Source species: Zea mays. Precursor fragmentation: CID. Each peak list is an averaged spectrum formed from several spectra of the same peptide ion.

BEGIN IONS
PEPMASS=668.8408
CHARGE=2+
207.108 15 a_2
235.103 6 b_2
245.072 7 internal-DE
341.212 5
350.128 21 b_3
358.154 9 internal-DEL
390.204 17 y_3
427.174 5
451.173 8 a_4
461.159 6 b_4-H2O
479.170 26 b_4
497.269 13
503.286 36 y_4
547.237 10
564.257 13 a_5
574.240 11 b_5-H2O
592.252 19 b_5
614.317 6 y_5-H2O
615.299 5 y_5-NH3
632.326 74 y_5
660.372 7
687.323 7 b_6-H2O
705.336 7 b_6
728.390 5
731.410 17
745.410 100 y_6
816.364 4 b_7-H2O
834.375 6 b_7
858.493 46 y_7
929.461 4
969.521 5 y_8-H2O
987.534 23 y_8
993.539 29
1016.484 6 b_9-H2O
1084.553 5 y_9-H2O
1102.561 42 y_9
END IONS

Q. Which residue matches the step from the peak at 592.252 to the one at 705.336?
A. The residue matching the gap of 113.084 is leucine or isoleucine (L/I), residue mass 113.084.

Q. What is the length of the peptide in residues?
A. Length: 11 residues.

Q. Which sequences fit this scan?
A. SFDELLELSQR
Confidence in the match: 0.99